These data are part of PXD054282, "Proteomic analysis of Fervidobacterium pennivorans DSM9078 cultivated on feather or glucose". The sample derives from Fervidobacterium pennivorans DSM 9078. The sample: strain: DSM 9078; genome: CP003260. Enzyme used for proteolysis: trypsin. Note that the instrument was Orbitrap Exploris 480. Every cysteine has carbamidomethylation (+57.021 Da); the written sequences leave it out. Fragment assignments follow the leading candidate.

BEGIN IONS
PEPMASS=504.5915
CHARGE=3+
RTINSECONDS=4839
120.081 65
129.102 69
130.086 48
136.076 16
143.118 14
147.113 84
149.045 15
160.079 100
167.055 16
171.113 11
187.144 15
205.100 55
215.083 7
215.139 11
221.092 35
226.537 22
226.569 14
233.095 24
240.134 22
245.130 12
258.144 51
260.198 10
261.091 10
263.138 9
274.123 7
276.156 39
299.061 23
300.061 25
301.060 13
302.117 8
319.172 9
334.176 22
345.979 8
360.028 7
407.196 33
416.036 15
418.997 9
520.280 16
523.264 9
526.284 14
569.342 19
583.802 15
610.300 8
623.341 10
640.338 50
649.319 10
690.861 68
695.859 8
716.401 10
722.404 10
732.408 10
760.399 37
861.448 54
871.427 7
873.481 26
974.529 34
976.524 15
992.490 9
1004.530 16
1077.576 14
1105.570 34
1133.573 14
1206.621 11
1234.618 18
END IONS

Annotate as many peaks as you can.
y1+ +K 147.113, y2+ +E 276.156, y3+ +M 407.196, y4+ +I 520.280, y5+ +E 649.319, y8++ +RFV 526.284, y9++ +D 583.802, y10++ +L 640.338, y11++ +T 690.861, b2+ +MT 233.095, b8+ 992.490, b9+ +I 1105.570, y1-H2O+ 129.102, y1-NH3+ 130.086, y2-H2O+ 258.144, b2-H2O+ 215.083, b10-NH3++ 610.300, a2+ 205.100, a9+ 1077.576, int TL-CO 187.144, int TL 215.139, int IM 245.130, int ME 261.091, immonium F 120.081

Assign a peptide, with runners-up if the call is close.
MTLDRFVEIMEK, 0.99

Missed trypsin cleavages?
1, namely after R5.